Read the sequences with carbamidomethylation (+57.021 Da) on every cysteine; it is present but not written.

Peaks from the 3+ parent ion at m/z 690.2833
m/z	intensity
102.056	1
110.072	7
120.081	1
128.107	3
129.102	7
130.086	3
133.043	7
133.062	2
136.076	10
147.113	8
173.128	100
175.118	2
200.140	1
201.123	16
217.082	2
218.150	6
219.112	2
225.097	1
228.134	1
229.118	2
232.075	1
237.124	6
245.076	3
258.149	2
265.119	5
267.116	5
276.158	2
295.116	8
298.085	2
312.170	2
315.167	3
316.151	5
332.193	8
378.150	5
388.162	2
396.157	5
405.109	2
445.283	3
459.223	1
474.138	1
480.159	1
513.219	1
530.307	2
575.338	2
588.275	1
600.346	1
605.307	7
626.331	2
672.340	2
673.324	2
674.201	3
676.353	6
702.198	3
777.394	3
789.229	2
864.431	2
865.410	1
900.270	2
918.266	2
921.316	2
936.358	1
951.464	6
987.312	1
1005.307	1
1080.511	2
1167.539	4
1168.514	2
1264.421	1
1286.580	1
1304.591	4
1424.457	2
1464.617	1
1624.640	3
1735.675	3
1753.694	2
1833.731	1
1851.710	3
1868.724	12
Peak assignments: 102.06 imm(E), 110.07 imm(H), 129.10 y1-H2O, 130.09 y1-NH3, 133.04 imm(C(cam)), 147.11 y1, 173.13 a2, 200.14 y2-H2O, 201.12 b2, 217.08 internal-SE, 218.15 y2, 225.10 internal-HS, 228.13 internal-LN, 229.12 internal-LD, 232.08 internal-AC, 245.08 internal-DE, 315.17 y3-NH3, 316.15 b3, 332.19 y3, 388.16 internal-CLN, 405.11 internal-DEC, 445.28 y4, 588.28 y5-NH3, 605.31 y5, 676.35 y6, 777.39 y7, 864.43 y8, 951.46 y9, 1080.51 y10, 1167.54 y11, 1286.58 y12-H2O, 1304.59 y12, 1464.62 y13, 1624.64 y14, 1735.68 y15-H2O, 1753.69 y15, 1851.71 b16, 1868.72 y16
First choice: SLDECCHSESSTACLNAK 99%
Calculated monoisotopic mass: 2067.8296 Da; Matched intensity: 71%; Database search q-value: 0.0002; Protein: Vitamin D-binding protein (GC, Q3MHN5)

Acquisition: Taxon: Rattus norvegicus. Neurons lysed in NP-40 buffer; overnight immunoprecipitation with anti-PRG1 or IgG isotype control, protein A/G beads, Laemmli elution, SDS-PAGE; LC-MS/MS on Q Exactive HF-X. Recorded for this sample: material: primary hippocampal neurons, immunoprecipitate; time: 10 days in vitro. Digestion enzyme: trypsin. MS used: Q Exactive HF-X. Multiply charged fragments may be listed at their singly charged m/z, since the data were charge-deconvoluted.